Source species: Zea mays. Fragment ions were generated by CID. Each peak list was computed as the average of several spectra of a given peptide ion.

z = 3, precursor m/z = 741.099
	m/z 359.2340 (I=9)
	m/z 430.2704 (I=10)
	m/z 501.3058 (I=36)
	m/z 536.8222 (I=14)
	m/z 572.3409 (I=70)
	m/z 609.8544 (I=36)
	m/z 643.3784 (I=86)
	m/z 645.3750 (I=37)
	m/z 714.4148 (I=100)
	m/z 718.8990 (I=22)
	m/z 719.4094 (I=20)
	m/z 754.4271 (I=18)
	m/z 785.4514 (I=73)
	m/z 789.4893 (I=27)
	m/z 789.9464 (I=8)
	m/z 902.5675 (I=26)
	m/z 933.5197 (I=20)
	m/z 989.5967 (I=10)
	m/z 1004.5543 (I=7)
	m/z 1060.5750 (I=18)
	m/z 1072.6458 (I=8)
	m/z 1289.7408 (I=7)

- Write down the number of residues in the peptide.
  Its length is 24 residues.

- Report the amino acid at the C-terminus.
  R (arginine).

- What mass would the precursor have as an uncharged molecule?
  2220.275 Da, i.e. (m/z − 1.00728) × 3.

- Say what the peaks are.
  359.23 is y3, 430.27 is y4, 501.31 is y5, 572.34 is y6, 643.38 is y7, 714.41 is y8, 785.45 is y9, 1060.58 is y12, 789.49 is b8, 902.57 is b9, 989.60 is b10, 609.85 is b13++, 1289.74 is b14, 645.38 is b14++, 718.90 is b15++, 754.43 is b16++, 789.95 is b17++, 1072.65 is b11-H2O, 536.82 is b11-H2O++, 719.41 is b15++ iso1

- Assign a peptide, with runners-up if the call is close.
  ALLLHVAALSTAGAFAAAAAALAR (confidence 99%)

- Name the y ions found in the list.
  y3, y4, y5, y6, y7, y8, y9 and y12.